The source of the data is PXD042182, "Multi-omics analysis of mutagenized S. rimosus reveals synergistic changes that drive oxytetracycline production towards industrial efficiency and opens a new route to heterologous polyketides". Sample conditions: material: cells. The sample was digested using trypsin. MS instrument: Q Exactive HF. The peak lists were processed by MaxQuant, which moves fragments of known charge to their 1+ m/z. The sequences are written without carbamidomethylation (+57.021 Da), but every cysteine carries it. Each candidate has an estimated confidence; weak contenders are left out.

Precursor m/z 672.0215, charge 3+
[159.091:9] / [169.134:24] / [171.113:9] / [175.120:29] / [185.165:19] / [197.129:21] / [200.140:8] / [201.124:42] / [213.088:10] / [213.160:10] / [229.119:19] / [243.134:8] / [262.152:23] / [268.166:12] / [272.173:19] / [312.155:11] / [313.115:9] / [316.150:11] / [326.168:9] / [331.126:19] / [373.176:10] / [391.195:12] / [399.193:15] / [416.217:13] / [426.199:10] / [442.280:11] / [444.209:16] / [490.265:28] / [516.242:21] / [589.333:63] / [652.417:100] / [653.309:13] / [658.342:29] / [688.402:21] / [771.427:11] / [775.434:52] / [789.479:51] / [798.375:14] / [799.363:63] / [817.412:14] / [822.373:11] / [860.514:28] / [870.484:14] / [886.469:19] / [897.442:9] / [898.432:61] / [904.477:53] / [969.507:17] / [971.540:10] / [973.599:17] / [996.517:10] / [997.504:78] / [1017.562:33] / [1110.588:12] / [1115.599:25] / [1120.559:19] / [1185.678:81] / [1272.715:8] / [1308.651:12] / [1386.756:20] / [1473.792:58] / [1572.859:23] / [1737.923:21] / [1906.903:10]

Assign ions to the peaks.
{"y1 +R": 175.120, "y2 +S": 262.152, "y3 +E": 391.195, "y4 +V": 490.265, "y5 +V": 589.333, "y6 +V": 688.402, "y7 +S": 775.434, "y8 +E": 904.477, "y9 +I": 1017.562, "b7": 799.363, "b8 +V": 898.432, "b9 +V": 997.504, "b10 +I": 1110.588, "y8-H2O": 886.469, "b12-H2O": 1308.651, "a9": 969.507, "int. PVN[+0.9840]": 312.155, "int. ESV": 316.150}

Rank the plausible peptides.
TDRPVN[+0.9840]DVVIESVVVESR, probability 90%

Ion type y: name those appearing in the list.
y1, y2, y3, y4, y5, y6, y7, y8 and y9.

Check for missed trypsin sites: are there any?
Count: 0.